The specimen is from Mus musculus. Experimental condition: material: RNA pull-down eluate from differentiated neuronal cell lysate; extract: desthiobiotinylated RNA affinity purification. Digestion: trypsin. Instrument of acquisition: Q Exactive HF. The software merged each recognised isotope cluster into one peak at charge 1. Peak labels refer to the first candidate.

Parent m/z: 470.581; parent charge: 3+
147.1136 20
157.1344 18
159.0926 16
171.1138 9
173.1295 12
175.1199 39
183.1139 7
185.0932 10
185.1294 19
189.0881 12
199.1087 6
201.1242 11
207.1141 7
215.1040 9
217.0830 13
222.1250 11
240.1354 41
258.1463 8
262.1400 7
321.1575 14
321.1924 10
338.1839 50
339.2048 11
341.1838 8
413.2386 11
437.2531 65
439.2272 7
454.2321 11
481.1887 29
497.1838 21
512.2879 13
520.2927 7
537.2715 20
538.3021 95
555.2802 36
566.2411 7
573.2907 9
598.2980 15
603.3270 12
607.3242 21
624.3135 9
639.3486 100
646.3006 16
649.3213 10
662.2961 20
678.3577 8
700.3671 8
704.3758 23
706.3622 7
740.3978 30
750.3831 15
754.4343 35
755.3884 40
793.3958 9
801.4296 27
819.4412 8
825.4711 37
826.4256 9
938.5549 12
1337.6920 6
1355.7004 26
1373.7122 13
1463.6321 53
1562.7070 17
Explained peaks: 175.1199 y1 | 338.1839 y2 | 437.2531 y3 | 538.3021 y4 | 639.3486 y5 | 740.3978 y6 | 258.1463 b2 | 573.2907 b5 | 321.1575 y2-NH3 | 520.2927 y4-H2O | 819.4412 y7-H2O | 240.1354 b2-H2O | 339.2048 b3-H2O | 454.2321 b4-H2O | 555.2802 b5-H2O | 171.1138 internal-TP-CO | 173.1295 internal-TV-CO | 183.1139 internal-TV-H2O | 189.0881 internal-DT-CO | 199.1087 internal-TP | 201.1242 internal-TV | 215.1040 internal-VD | 217.0830 internal-DT
Peptide call: EKVDTPTTTVYR
Estimated probability: 0.99
PTMs: none | Molecular formula: C61H100N16O22 | Calculated monoisotopic mass: 1408.7198 Da | Bond coverage: 8 of 11 | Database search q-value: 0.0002 | Protein's organism: Mus musculus | Measured neutral mass: 1408.721 Da